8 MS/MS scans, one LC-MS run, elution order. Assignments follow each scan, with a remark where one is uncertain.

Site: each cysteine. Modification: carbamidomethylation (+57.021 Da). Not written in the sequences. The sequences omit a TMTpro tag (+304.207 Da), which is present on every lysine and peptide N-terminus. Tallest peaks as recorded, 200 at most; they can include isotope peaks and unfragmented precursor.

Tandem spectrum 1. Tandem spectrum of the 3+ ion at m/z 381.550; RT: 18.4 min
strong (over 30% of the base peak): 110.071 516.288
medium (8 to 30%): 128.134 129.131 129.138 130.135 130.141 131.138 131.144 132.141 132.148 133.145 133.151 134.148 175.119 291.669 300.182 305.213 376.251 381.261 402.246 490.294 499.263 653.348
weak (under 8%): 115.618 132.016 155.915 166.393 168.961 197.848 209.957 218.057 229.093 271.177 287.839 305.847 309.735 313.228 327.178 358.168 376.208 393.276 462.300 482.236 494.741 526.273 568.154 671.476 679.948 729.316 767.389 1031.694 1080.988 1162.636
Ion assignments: 175.119 [y1 +R], 402.246 [y3 +NI], 516.288 [y4 +N], 653.348 [y5 +H], 327.178 [y5(2+)], 767.389 [y6 +N], 376.251 [b1 +A], 490.294 [b2 +N], 271.177 [y2-NH3], 499.263 [y4-NH3], 462.300 [a2], 229.093 [int. NN], 110.071 [imm(H)], 305.213 [cleaved tag], 128.134 [tag reporter], 129.131 [tag reporter], 129.138 [tag reporter], 130.135 [tag reporter], 130.141 [tag reporter], 131.138 [tag reporter], 131.144 [tag reporter], 132.141 [tag reporter], 132.148 [tag reporter], 133.145 [tag reporter], 133.151 [tag reporter], 134.148 [tag reporter]
Ranked matches:
* ANHNNIR	90%

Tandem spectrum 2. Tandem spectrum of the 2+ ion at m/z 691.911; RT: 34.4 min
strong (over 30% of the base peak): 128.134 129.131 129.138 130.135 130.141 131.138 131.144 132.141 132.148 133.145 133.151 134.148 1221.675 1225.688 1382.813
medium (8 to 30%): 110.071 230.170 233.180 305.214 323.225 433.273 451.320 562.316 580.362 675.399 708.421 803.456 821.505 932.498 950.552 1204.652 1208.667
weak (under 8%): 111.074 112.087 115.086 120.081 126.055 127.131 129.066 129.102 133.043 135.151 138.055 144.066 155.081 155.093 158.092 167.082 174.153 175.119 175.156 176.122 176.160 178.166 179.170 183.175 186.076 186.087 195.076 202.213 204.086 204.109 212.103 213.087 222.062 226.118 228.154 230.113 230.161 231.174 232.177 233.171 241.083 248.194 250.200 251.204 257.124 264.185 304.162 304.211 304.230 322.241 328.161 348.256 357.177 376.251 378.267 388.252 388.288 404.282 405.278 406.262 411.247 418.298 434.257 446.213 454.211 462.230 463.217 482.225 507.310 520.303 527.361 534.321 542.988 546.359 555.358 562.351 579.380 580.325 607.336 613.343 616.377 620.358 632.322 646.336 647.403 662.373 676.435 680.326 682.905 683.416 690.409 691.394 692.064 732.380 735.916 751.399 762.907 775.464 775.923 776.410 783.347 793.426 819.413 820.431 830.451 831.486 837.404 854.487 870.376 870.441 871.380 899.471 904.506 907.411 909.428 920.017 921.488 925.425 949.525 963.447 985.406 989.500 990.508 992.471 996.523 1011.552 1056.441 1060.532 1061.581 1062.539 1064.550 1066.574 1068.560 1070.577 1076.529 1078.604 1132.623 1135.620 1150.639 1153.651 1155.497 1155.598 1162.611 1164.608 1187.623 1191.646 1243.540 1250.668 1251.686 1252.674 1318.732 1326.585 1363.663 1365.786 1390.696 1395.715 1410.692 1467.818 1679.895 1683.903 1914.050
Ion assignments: none
Ranked matches: no reliable match

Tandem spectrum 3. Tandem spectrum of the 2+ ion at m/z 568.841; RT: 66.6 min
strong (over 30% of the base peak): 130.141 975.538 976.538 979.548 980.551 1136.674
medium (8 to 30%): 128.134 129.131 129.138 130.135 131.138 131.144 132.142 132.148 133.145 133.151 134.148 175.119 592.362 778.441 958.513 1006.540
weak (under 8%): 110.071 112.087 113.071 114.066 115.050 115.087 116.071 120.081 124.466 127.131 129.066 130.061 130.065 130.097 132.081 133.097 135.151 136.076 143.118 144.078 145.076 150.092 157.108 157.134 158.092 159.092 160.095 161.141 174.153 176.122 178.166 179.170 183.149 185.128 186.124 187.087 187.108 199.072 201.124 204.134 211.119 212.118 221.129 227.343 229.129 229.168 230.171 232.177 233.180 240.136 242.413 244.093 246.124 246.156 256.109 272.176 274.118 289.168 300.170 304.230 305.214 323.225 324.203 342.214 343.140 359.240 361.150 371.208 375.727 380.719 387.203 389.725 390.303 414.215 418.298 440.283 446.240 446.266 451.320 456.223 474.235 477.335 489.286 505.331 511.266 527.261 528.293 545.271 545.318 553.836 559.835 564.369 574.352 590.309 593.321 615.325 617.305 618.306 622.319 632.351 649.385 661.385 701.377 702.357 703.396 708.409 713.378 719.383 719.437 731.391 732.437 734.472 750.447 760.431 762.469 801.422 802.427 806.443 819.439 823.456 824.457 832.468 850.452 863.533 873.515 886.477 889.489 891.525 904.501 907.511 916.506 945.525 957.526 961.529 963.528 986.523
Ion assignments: 175.119 [y1 +R], 246.156 [y2 +A], 632.351 [y5 +WTV], 719.383 [y6 +S], 418.298 [b1 +L], 505.331 [b2 +S], 891.525 [b5 +WTV], 157.108 [y1-H2O], 158.092 [y1-NH3], 229.129 [y2-NH3], 615.325 [y5-NH3], 701.377 [y6-H2O], 702.357 [y6-NH3], 873.515 [b5-H2O], 390.303 [a1], 477.335 [a2], 863.533 [a5], 559.835 [precursor-H2O(2+)], 1136.674 [precursor], 112.087 [imm(R-NH3)], 159.092 [imm(W)], 305.214 [cleaved tag], 127.131 [tag reporter], 128.134 [tag reporter], 129.131 [tag reporter], 129.138 [tag reporter], 130.135 [tag reporter], 130.141 [tag reporter], 131.138 [tag reporter], 131.144 [tag reporter], 132.142 [tag reporter], 132.148 [tag reporter], 133.145 [tag reporter], 133.151 [tag reporter], 134.148 [tag reporter], 135.151 [tag reporter], 160.095 [imm(W)+i], 176.122 [y1+i]
Ranked matches:
* LSWTVAR	85%

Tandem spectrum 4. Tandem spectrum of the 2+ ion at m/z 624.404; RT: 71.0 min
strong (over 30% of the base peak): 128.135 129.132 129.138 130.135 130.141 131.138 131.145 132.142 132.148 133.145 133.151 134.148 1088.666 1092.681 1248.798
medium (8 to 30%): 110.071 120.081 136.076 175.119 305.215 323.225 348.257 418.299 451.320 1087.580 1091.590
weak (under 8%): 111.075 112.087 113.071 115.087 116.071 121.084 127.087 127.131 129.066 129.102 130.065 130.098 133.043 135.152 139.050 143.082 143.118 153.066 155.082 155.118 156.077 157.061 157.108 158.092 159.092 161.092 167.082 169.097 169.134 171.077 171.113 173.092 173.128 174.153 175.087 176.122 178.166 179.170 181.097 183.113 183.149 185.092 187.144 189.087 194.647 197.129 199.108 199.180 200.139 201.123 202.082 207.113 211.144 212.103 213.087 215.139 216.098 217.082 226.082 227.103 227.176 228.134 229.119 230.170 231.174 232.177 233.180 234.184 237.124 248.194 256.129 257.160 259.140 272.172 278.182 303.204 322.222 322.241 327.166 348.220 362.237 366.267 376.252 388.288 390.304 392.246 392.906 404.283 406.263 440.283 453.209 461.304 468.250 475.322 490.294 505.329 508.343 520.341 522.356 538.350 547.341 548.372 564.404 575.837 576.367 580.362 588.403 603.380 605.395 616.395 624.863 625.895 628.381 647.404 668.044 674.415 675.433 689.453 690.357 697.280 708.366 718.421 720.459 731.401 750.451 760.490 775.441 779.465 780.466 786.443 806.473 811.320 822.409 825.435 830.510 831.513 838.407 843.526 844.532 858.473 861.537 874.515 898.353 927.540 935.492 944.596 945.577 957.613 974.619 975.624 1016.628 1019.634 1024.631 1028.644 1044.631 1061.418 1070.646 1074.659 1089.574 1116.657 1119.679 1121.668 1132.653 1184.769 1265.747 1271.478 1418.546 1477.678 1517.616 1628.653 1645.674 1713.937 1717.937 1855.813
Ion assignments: 175.119 [y1 +R], 830.510 [y8], 418.299 [b1 +L], 475.322 [b2 +G], 588.403 [b3 +L], 689.453 [b4 +T], 760.490 [b5 +A], 861.537 [b6 +T], 974.619 [b7 +L], 157.108 [y1-H2O], 158.092 [y1-NH3], 257.160 [y2-NH3], 843.526 [b6-H2O], 390.304 [a1], 112.087 [imm(R-NH3)], 305.215 [cleaved tag], 127.131 [tag reporter], 128.135 [tag reporter], 129.132 [tag reporter], 129.138 [tag reporter], 130.135 [tag reporter], 130.141 [tag reporter], 131.138 [tag reporter], 131.145 [tag reporter], 132.142 [tag reporter], 132.148 [tag reporter], 133.145 [tag reporter], 133.151 [tag reporter], 134.148 [tag reporter], 135.152 [tag reporter], 176.122 [y1+i], 844.532 [b6-H2O+i]
Ranked matches:
* LGLTATLVR	85%

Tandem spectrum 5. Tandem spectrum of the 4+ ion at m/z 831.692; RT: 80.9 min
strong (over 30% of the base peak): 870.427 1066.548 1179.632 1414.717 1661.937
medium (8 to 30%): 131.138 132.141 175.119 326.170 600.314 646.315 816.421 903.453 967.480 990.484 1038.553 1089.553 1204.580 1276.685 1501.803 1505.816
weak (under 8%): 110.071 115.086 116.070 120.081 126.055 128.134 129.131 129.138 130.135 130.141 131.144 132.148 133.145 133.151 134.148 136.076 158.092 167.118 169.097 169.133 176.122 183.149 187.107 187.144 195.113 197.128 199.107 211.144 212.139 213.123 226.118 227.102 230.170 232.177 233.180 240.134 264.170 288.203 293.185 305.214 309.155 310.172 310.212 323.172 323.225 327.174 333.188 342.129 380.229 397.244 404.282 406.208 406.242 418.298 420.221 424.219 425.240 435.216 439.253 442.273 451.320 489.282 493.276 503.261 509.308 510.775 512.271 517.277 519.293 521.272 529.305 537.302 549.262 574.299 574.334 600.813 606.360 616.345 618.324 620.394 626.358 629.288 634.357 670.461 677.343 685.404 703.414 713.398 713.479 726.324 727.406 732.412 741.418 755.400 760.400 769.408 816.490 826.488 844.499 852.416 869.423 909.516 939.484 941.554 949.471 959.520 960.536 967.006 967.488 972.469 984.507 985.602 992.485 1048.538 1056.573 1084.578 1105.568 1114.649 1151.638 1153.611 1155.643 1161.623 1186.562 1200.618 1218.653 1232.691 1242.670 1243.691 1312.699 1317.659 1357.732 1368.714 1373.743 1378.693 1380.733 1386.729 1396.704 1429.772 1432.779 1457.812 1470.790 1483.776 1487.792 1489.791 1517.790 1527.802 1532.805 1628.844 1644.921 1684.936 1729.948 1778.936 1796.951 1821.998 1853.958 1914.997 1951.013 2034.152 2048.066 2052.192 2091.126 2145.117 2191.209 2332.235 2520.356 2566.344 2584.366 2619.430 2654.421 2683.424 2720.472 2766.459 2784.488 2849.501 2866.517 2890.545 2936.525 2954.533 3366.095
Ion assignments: 175.119 [y1 +R], 333.188 [y3 +GT], 420.221 [y4 +S], 549.262 [y5 +E], 646.315 [y6 +P], 816.421 [y8 +GL], 903.453 [y9 +S], 990.484 [y10 +S], 1089.553 [y11 +V], 1204.580 [y12 +D], 1317.659 [y13 +L], 1414.717 [y14 +P], 1527.802 [y15 +L], 1628.844 [y16 +T], 1853.958 [y18 +PQ], 1951.013 [y19 +P], 2048.066 [y20 +P], 2145.117 [y21 +P], 442.273 [b1 +H], 529.305 [b2 +S], 626.358 [b3 +P], 755.400 [b4 +E], 870.427 [b5 +D], 967.480 [b6 +P], 1066.548 [b7 +V], 1179.632 [b8 +L], 1276.685 [b9 +P], 1373.743 [b10 +P], 1470.790 [b11 +P], 1796.951 [b14 +PQT], 158.092 [y1-NH3], 629.288 [y6-NH3], 972.469 [y10-H2O], 1186.562 [y12-H2O], 1396.704 [y14-H2O], 967.006 [y19-H2O(2+)], 967.488 [y19-NH3(2+)], 1218.653 [y24-H2O(2+)], 852.416 [b5-H2O], 949.471 [b6-H2O], 1048.538 [b7-H2O], 1161.623 [b8-H2O], 1778.936 [b14-H2O], 727.406 [a4], 939.484 [a6], 1038.553 [a7], 1151.638 [a8], 167.118 [int. PP-CO], 169.097 [int. VS-H2O], 169.133 [int. PV-CO], 183.149 [int. LP-CO], 187.107 [int. VS], 195.113 [int. PP], 197.128 [int. PV], 199.107 [int. PE-CO], 211.144 [int. LP], 226.118 [int. PQ], 227.102 [int. PE], 310.212 [int. PVL], 323.172 [int. PPQ], 326.170 [int. PLD], 342.129 [int. PED], 424.219 [int. PPQT], 425.240 [int. DPVL], 439.253 [int. LPLD], 512.271 [int. PLDVS], 517.277 [int. PPPPQ], 521.272 [int. PPPQT], 537.302 [int. PPQTL], 618.324 [int. PPPPQT], 634.357 [int. PPPQTL], 110.071 [imm(H)], 305.214 [cleaved tag], 128.134 [tag reporter], 129.131 [tag reporter], 129.138 [tag reporter], 130.135 [tag reporter], 130.141 [tag reporter], 131.138 [tag reporter], 131.144 [tag reporter], 132.141 [tag reporter], 132.148 [tag reporter], 133.145 [tag reporter], 133.151 [tag reporter], 134.148 [tag reporter], 176.122 [y1+i], 327.174 [int. PLD+i]
Ranked matches:
* HSPEDPVLPPPPQTLPLDVSSGLPESGTR	99%

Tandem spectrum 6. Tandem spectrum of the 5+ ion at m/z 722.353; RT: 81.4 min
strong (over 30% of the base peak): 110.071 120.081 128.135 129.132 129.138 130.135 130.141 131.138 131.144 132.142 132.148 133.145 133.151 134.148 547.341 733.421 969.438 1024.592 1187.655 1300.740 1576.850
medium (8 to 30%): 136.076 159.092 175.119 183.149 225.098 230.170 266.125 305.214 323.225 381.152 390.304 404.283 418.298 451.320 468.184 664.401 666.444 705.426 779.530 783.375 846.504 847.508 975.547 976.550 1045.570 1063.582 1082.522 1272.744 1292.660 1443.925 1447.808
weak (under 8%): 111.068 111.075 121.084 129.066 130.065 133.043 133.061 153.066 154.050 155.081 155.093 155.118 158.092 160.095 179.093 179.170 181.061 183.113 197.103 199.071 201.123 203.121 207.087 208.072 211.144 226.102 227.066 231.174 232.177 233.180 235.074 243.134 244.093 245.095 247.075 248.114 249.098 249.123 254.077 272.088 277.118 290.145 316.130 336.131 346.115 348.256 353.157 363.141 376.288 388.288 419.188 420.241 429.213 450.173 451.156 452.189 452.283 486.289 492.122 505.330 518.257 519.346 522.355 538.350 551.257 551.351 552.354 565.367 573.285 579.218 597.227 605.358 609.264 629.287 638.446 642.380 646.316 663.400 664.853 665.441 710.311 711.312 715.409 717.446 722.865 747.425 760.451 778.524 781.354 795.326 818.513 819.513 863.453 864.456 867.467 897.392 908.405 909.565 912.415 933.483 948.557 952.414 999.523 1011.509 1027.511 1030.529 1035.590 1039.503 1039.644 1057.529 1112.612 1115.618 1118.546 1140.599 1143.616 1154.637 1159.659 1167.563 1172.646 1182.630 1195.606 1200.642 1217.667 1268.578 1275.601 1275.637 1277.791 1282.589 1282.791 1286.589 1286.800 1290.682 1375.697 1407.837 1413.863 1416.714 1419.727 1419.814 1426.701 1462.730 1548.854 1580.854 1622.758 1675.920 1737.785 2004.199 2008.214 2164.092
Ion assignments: 175.119 [y1 +R], 290.145 [y2 +D], 419.188 [y3 +E], 518.257 [y4 +V], 646.316 [y5 +Q], 783.375 [y6 +H], 912.415 [y7 +E], 969.438 [y8 +G], 1082.522 [y9 +I], 1195.606 [y10 +L], 1292.660 [y11 +P], 420.241 [b1 +D], 909.565 [b3 +GK], 1024.592 [b4 +D], 1187.655 [b5 +Y], 1300.740 [b6 +I], 1447.808 [b7 +F], 1576.850 [b8 +E], 1675.920 [b9 +V], 158.092 [y1-NH3], 629.287 [y5-NH3], 952.414 [y8-NH3], 1275.637 [y11-NH3], 1375.697 [y12-CH4SO], 1462.730 [y13-CH4SO], 1622.758 [y14-CH4SO], 1737.785 [y15-CH4SO], 715.409 [b7-H2O(2+)], 1159.659 [a5], 1272.744 [a6], 1419.814 [a7], 1548.854 [a8], 183.149 [int. PL-CO], 211.144 [int. PL], 235.074 [int. SM[+15.9949]], 245.095 [int. M[+15.9949]P], 247.075 [int. MD], 249.123 [int. FE-CO], 266.125 [int. HQ], 277.118 [int. FE], 452.189 [int. GEHQ], 605.358 [int. GKD], 110.071 [imm(H)], 120.081 [imm(F)], 133.043 [imm(C(cam))], 136.076 [imm(Y)], 305.214 [cleaved tag], 128.135 [tag reporter], 129.132 [tag reporter], 129.138 [tag reporter], 130.135 [tag reporter], 130.141 [tag reporter], 131.138 [tag reporter], 131.144 [tag reporter], 132.142 [tag reporter], 132.148 [tag reporter], 133.145 [tag reporter], 133.151 [tag reporter], 134.148 [tag reporter], 111.075 [imm(H)+i], 121.084 [imm(F)+i]
Ranked matches:
* DGKDYIFEVMDCSM[+15.9949]PLIGEHQVEDR	50%
* DGKDYIFEVM[+15.9949]DCSMPLIGEHQVEDR	45%
Positional isomers that this scan does not fully resolve.

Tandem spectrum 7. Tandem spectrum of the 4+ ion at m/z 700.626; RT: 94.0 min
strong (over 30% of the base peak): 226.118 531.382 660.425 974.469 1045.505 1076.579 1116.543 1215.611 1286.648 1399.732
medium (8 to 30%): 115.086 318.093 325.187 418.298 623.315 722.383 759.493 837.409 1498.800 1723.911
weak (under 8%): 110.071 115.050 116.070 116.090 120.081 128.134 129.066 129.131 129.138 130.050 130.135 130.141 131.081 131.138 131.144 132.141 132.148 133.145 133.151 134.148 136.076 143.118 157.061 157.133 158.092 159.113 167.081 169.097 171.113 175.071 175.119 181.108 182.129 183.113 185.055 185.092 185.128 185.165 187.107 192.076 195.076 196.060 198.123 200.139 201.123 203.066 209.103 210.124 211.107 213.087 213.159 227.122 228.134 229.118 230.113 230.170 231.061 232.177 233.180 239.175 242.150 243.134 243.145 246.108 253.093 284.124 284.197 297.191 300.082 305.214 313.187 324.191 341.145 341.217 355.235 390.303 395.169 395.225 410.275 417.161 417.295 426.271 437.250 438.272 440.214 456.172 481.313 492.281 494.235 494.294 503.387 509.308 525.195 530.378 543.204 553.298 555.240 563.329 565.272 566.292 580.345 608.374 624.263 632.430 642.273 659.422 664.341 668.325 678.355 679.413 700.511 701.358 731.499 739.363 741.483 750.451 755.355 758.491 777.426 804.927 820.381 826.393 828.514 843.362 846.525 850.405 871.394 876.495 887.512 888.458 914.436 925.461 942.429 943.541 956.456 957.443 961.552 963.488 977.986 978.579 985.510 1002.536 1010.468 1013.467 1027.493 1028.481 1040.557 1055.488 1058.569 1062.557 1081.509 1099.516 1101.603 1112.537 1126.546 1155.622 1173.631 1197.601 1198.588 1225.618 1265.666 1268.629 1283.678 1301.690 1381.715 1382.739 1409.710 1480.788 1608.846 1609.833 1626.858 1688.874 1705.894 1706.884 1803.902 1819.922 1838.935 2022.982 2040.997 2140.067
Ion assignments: 175.119 [y1 +R], 437.250 [y3 +YV], 566.292 [y4 +E], 623.315 [y5 +G], 722.383 [y6 +V], 837.409 [y7 +D], 974.469 [y8 +H], 1045.505 [y9 +A], 1116.543 [y10 +A], 1215.611 [y11 +V], 1286.648 [y12 +A], 1399.732 [y13 +L], 1498.800 [y14 +V], 1626.858 [y15 +Q], 1723.911 [y16 +P], 1838.935 [y17 +D], 2040.997 [y19 +SD], 2140.067 [y20 +V], 418.298 [b1 +L], 531.382 [b2 +L], 660.425 [b3 +E], 759.493 [b4 +V], 846.525 [b5 +S], 961.552 [b6 +D], 1076.579 [b7 +D], 1173.631 [b8 +P], 1301.690 [b9 +Q], 158.092 [y1-NH3], 820.381 [y7-NH3], 956.456 [y8-H2O], 957.443 [y8-NH3], 1027.493 [y9-H2O], 1028.481 [y9-NH3], 1099.516 [y10-NH3], 1197.601 [y11-H2O], 1198.588 [y11-NH3], 1268.629 [y12-H2O], 1381.715 [y13-H2O], 1480.788 [y14-H2O], 1608.846 [y15-H2O], 1609.833 [y15-NH3], 804.927 [y15-H2O(2+)], 1705.894 [y16-H2O], 1706.884 [y16-NH3], 2022.982 [y19-H2O], 1126.546 [y21-NH3(2+)], 741.483 [b4-H2O], 828.514 [b5-H2O], 943.541 [b6-H2O], 1058.569 [b7-H2O], 1155.622 [b8-H2O], 1283.678 [b9-H2O], 1382.739 [b10-H2O], 390.303 [a1], 503.387 [a2], 632.430 [a3], 731.499 [a4], 143.118 [int. AV-CO], 157.133 [int. LA-CO], 159.113 [int. VS-CO], 169.097 [int. VS-H2O], 171.113 [int. AV], 175.071 [int. SD-CO], 181.108 [int. AH-CO], 185.055 [int. SD-H2O], 185.092 [int. DP-CO], 185.128 [int. LA], 185.165 [int. VL-CO], 187.107 [int. VS], 198.123 [int. PQ-CO], 200.139 [int. QV-CO], 201.123 [int. EV-CO], 203.066 [int. SD], 209.103 [int. AH], 211.107 [int. EV-H2O], 213.087 [int. DP], 213.159 [int. VL], 226.118 [int. PQ], 228.134 [int. QV], 229.118 [int. EV], 231.061 [int. DD], 242.150 [int. AVA], 243.134 [int. LE], 253.093 [int. HD], 284.197 [int. VLA], 300.082 [int. SDD-H2O], 313.187 [int. AVAA], 318.093 [int. SDD], 325.187 [int. PQV], 341.145 [int. DPQ], 341.217 [int. QVL], 355.235 [int. LAVA], 395.169 [int. AAHD], 417.161 [int. VSDD], 438.272 [int. PQVL], 440.214 [int. DPQV], 456.172 [int. DDPQ], 509.308 [int. PQVLA], 608.374 [int. PQVLAV], 110.071 [imm(H)], 136.076 [imm(Y)], 305.214 [cleaved tag], 128.134 [tag reporter], 129.131 [tag reporter], 129.138 [tag reporter], 130.135 [tag reporter], 130.141 [tag reporter], 131.138 [tag reporter], 131.144 [tag reporter], 132.141 [tag reporter], 132.148 [tag reporter], 133.145 [tag reporter], 133.151 [tag reporter], 134.148 [tag reporter], 227.122 [int. PQ+i]
Ranked matches:
* LLEVSDDPQVLAVAAHDVGEYVR	99%

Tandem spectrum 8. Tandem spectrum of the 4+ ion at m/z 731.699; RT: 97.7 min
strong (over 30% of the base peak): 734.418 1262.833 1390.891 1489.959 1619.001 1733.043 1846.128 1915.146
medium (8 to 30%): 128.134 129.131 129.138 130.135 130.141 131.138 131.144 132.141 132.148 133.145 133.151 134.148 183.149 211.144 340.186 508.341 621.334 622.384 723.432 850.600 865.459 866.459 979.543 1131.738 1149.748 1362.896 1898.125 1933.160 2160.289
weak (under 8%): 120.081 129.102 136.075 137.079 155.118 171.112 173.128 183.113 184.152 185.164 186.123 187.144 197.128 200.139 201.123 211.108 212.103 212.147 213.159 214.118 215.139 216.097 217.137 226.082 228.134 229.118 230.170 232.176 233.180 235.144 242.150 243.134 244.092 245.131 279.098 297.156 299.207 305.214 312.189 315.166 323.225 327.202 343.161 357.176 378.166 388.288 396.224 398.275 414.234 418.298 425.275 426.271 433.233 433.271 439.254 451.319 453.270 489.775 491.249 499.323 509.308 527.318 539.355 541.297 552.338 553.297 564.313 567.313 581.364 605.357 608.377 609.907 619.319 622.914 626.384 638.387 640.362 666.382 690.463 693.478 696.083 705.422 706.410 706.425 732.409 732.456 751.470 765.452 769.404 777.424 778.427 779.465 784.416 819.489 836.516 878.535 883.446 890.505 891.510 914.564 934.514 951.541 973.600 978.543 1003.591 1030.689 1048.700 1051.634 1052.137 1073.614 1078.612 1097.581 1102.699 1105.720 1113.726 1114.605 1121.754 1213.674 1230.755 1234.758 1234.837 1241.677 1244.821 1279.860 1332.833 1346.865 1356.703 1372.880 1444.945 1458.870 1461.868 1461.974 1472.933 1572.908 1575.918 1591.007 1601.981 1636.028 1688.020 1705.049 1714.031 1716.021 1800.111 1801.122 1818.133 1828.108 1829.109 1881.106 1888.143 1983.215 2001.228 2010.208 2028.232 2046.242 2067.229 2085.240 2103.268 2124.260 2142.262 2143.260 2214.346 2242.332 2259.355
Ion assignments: none
Ranked matches: no reliable match

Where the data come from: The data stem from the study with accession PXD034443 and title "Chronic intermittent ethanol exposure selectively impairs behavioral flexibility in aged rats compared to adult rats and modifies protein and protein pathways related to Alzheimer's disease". The biological material was derived from Rattus norvegicus. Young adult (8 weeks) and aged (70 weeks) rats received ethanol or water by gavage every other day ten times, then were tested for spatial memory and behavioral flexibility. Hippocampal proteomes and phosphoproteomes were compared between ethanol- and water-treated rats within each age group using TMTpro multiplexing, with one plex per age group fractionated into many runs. Conditions of this sample: material: hippocampus; time: aged (70 weeks old at start); tmt mix: ethanol gavage and water gavage rats; fraction: 19. The proteins had been digested by trypsin. Which instrument? Q Exactive HF.